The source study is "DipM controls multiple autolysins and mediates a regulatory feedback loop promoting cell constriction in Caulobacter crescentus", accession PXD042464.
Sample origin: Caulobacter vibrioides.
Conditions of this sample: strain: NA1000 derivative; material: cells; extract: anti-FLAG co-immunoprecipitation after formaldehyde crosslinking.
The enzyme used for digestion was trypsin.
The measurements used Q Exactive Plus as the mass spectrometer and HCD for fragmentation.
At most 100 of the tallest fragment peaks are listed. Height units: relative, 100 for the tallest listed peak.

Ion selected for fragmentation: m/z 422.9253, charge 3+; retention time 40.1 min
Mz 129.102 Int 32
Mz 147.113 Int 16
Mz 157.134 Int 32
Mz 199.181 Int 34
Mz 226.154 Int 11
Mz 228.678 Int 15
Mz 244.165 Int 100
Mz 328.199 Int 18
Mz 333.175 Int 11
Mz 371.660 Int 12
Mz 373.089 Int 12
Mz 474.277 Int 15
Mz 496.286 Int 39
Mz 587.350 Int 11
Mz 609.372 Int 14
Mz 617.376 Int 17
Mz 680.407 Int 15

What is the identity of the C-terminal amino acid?
Lysine (K).

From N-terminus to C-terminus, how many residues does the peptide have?
It has 13 residues.

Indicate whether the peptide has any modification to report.
The answer is no.

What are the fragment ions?
y(1)+ +K 147.113, y(2)+ +P 244.165, y(4)+ +MV 474.277, b(4)+ 328.199, b(6)+ +PA 496.286, b(7)+ +L 609.372, b(8)+ +A 680.407, y(1)-H2O+ 129.102, y(2)-H2O+ 226.154

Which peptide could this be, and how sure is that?
KAAGPALALMVPK [0.99]

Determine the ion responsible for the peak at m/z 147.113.
That's y(1)+ at m/z 147.113, in other words the last residue (K), charge 1+.

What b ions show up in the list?
b4, b6, b7 and b8.